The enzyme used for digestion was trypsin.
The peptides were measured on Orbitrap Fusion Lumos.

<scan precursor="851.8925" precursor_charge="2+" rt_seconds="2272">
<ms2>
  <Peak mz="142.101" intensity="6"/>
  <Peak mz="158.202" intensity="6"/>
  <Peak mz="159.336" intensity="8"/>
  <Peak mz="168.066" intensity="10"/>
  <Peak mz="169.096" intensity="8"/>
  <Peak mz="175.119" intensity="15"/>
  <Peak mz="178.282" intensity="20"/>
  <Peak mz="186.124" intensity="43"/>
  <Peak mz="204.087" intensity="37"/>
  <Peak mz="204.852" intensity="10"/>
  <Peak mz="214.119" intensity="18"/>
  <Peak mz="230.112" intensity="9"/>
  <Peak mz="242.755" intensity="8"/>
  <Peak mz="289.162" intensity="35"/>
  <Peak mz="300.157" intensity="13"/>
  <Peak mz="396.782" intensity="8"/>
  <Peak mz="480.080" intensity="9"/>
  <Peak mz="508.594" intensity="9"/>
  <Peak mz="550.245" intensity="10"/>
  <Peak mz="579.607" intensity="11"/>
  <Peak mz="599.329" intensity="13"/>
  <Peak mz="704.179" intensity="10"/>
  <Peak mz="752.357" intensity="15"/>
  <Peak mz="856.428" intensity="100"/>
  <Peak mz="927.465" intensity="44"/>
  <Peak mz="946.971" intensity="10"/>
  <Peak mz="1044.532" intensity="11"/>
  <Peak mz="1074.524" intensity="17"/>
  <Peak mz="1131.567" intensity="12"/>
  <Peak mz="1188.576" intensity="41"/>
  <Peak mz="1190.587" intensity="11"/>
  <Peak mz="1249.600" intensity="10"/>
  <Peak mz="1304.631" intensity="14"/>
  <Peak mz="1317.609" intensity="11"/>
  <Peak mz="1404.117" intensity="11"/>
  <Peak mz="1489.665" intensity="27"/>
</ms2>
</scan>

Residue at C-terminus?
R = arginine.

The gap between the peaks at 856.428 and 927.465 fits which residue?
The match is alanine (A): gap 71.037, residue mass 71.037.

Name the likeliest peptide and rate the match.
NVGDEGGFAPNIQDNR
ID confidence: 99%

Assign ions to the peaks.
175.119 y1, 289.162 y2, 856.428 y7, 927.465 y8, 1188.576 y11, 1317.609 y12, 1489.665 y14, 214.119 b2, 186.124 a2, 169.096 AP internal

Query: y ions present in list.
y1, y2, y7, y8, y11, y12 and y14.

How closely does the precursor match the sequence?
By calculation the m/z is 851.8926, which means an error of -0.1 ppm.

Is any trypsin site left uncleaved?
No missed sites.

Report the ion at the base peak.
For m/z 856.428, the assignment is y7: the last 7 residues (PNIQDNR), charge 1+.